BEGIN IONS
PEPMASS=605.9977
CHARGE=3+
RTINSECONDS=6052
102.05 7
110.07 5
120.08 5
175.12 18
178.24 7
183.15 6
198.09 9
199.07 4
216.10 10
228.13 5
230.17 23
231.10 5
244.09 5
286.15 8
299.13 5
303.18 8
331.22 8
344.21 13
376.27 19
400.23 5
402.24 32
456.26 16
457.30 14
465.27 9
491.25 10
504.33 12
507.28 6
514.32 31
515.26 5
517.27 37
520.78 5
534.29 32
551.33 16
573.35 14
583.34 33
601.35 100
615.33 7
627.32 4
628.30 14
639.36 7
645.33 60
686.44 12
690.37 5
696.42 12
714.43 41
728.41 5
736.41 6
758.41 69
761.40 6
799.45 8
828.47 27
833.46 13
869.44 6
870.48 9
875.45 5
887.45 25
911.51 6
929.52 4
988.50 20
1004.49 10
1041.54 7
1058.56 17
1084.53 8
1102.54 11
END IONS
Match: [TMT6plex]-NLGSINTELQDVQR
How sure: 99%
Could also be: none
PTMs: a TMT 6/10/11-plex tag on the N-terminus
Calculated mass: 1814.9689 Da
Intensity explained: 74%
Bonds covered: 13 of 13
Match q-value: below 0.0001
Matched peaks: 601.35 b4; 758.41 y6; 645.33 y5; 714.43 b5; 517.27 y4; 583.34 b4-H2O; 402.24 y3; 514.32 b3; 828.47 b6; 887.45 y7; 230.17 intact tag; 988.50 y8; 175.12 y1; 1058.56 b8; 628.30 y5-NH3; 573.35 a4; 457.30 b2; 344.21 b1; 696.42 b5-H2O; 686.44 a5; 1102.54 y9; 216.10 internal NT; 198.09 internal NT-H2O; 286.15 y2-NH3; 303.18 y2; 1084.53 y9-H2O; 102.05 imm E; 1041.54 b8-NH3; 869.44 y7-H2O; 911.51 b7-H2O; 231.10 internal TE; 228.13 internal IN; 244.09 internal QD; 627.32 y5-H2O; 929.52 b7

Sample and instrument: Species: Felis catus. Tissue bead-beaten in RIPA, spiked with beta-lactoglobulin, reduced, alkylated, acetone precipitated, trypsin/Lys-C digested, TMT 6-plex labelled, pooled, RP and SCX cleaned; nanoLC-MS/MS on Orbitrap Fusion Lumos, three injections per TMT set. Conditions of this sample: material: kidney cortex. The digesting enzyme was trypsin. MS instrument: Orbitrap Fusion Lumos.